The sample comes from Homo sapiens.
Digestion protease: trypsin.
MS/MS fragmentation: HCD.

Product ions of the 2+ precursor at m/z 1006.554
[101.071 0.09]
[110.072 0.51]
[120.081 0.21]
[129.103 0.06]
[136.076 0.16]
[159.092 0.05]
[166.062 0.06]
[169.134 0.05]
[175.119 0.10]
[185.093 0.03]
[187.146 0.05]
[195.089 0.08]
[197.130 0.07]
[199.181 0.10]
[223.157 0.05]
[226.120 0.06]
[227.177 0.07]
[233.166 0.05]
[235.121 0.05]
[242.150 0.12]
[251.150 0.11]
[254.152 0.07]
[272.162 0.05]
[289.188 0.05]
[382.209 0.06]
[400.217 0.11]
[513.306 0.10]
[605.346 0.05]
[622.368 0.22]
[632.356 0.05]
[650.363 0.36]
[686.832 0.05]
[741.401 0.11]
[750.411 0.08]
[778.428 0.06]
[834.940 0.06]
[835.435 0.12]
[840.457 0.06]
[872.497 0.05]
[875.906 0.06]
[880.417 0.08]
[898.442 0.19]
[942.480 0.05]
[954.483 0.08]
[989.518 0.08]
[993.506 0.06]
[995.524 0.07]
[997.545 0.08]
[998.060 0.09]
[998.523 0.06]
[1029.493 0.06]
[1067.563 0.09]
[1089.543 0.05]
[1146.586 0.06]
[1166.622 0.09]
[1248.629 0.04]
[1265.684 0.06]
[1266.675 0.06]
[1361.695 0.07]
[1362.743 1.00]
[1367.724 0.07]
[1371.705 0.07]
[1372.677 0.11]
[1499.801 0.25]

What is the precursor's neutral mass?
2011.093 Da [(m/z − 1.00728) × 2].

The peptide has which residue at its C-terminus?
Arginine, written R.

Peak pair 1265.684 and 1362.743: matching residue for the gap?
Difference 97.059, in line with proline (P) (residue mass 97.053).

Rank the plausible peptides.
GTLQIHPVVITSFEIAMR
Certainty: firm

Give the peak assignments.
101.071 (Q immonium), 110.072 (H immonium), 120.081 (F immonium), 169.134 (PV-CO internal), 175.119 (y1), 197.130 (PV internal), 223.157 (IH-CO internal), 235.121 (HP internal), 242.150 (LQ internal), 251.150 (IH internal), 254.152 (b3-H2O), 272.162 (b3), 382.209 (b4-H2O), 400.217 (b4), 513.306 (b5), 622.368 (a6), 632.356 (b6-H2O), 650.363 (b6), 741.401 (y13-H2O++), 750.411 (y13++), 954.483 (y8), 997.545 (parent-H2O++), 998.060 (parent-NH3++), 1067.563 (y9), 1166.622 (y10), 1265.684 (y11), 1362.743 (y12), 1499.801 (y13)

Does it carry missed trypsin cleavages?
Zero missed sites.